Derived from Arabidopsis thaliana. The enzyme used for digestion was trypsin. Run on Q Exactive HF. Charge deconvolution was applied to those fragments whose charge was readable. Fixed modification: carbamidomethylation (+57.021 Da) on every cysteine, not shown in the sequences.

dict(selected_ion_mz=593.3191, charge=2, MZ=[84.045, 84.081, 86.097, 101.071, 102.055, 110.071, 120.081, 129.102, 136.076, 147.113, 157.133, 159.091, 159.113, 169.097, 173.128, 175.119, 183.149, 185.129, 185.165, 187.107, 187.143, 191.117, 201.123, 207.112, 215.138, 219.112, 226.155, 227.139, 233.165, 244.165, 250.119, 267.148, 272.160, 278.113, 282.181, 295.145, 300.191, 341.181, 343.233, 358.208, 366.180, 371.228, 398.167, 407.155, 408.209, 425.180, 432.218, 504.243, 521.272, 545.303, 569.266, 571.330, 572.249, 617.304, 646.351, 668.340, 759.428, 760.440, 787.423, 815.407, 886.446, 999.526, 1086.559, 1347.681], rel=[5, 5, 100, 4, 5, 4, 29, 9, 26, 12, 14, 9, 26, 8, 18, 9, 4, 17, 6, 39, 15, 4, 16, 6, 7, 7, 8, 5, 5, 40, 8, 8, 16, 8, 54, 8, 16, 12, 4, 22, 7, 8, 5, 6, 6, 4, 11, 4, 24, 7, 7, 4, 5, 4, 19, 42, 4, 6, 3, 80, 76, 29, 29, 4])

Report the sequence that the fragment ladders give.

The precursor is at m/z 593.3191, its charge is 2+, and its neutral mass is 1184.624 Da.

Start at 19.018 (water plus a proton) and follow the y series from the C-terminus:
y1 147.113: +128.095 = K
y2 244.165: +97.052 = P
y3 358.208: +114.043 = N
y4 521.272: +163.064 = Y
y5 668.340: +147.068 = F
y6 815.407: +147.067 = F
y7 886.446: +71.039 = A
y8 999.526: +113.080 = L/I
y9 1086.559: +87.033 = S
From the final y ion to the whole peptide (MH+): 99.07 = V

b ions, from the N-terminus, starting at a proton (1.007):
b2 187.107: +186.100 = possibly S + V
b3 300.191: +113.084 = L/I
b4 371.228: +71.037 = A

matched_peptide = VSLAFFYNPK; calculated_mass = 1184.623 Da. These steps cannot tell L from I.

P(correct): 99%
What each peak is:
mz,ion
147.113,y1
244.165,y2
358.208,y3
521.272,y4
668.340,y5
815.407,y6
408.209,y6++
886.446,y7
999.526,y8
1086.559,y9
187.107,b2
300.191,b3
371.228,b4
129.102,y1-H2O
226.155,y2-H2O
227.139,y2-NH3
341.181,y3-NH3
504.243,y4-NH3
169.097,b2-H2O
282.181,b3-H2O
159.113,a2
343.233,a4
157.133,internal-LA-CO
173.128,internal-SL-CO
185.129,internal-LA
191.117,internal-AF-CO
201.123,internal-SL
219.112,internal-AF
250.119,internal-YN-CO
267.148,internal-FF-CO
272.160,internal-SLA
278.113,internal-YN
295.145,internal-FF
366.180,internal-AFF
425.180,internal-FYN
572.249,internal-FFYN
84.081,imm K-NH3
86.097,imm L/I
120.081,imm F
136.076,imm Y